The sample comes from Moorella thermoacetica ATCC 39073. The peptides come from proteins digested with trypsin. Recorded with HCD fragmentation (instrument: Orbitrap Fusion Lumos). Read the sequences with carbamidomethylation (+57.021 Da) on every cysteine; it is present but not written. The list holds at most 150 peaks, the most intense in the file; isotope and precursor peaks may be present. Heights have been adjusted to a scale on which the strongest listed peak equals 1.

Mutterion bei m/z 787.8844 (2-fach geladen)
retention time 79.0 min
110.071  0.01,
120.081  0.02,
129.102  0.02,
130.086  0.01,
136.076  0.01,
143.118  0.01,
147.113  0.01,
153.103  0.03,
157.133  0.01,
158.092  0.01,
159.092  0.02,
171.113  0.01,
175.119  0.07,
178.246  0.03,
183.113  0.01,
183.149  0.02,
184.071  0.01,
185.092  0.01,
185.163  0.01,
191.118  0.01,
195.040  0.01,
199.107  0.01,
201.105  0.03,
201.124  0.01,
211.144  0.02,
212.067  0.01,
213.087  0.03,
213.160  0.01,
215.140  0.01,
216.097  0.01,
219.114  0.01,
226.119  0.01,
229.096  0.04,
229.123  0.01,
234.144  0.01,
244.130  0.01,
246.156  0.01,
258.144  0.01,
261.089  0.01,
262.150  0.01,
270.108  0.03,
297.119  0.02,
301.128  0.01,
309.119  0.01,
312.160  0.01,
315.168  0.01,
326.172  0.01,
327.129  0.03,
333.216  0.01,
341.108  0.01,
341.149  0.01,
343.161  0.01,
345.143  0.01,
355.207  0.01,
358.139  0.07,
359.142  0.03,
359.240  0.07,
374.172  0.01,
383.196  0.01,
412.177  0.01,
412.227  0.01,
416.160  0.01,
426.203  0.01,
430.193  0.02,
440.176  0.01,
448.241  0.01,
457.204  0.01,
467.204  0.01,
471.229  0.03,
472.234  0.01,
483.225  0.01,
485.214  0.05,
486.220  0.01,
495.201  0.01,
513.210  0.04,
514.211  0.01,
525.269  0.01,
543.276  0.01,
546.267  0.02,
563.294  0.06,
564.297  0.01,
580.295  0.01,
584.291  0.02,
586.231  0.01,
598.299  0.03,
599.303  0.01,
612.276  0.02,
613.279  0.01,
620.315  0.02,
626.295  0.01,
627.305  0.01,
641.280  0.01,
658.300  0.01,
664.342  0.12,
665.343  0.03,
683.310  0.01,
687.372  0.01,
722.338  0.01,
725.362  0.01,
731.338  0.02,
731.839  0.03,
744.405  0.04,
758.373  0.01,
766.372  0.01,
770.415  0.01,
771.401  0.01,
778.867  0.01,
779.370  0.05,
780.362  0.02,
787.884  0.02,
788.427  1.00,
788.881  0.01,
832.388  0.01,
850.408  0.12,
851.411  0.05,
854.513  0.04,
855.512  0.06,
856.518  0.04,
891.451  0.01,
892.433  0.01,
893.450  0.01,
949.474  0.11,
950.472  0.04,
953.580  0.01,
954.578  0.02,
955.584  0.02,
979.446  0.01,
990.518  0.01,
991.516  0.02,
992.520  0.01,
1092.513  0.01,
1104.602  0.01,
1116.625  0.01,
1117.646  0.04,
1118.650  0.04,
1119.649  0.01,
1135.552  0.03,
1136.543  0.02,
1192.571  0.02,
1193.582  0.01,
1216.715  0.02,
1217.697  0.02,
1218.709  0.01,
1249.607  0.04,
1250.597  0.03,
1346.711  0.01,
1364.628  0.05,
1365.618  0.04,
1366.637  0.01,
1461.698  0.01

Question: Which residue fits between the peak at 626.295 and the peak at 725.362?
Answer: A difference of 99.067 is observed; it matches valine (V), residue mass 99.068.

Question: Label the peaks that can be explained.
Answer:
175.119: y1
262.150: y2
563.294: y5
664.342: y6
779.370: y7
850.408: y8
949.474: y9
1135.552: y10
1192.571: y11
1249.607: y12
1364.628: y13
731.338: y14++
211.144: b2
326.172: b3
383.196: b4
626.295: b6
725.362: b7
158.092: y1-NH3
546.267: y5-NH3
832.388: y8-H2O
722.338: y14-H2O++
183.149: a2
598.299: a6
787.884: parent++
270.108: int. PDG
301.128: int. GGW
327.129: int. PDGG
416.160: int. DGGW
513.210: int. PDGGW
612.276: int. PDGGWV
120.081: F immonium
159.092: W immonium
514.211: int. PDGGW iso1
564.297: y5 iso1
599.303: a6 iso1
613.279: int. PDGGWV iso1
665.343: y6 iso1
731.839: y14++ iso1
851.411: y8 iso1
950.472: y9 iso1
1193.582: y11 iso1

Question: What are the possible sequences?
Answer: {"LPDGGWVADTPGFSR": "99%"}

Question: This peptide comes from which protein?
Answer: Small ribosomal subunit biogenesis GTPase RsgA (rsgA, Q2RK09), residues 204 to 218; number of other genes with the same peptide: 2.

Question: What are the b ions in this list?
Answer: b2, b3, b4, b6 and b7.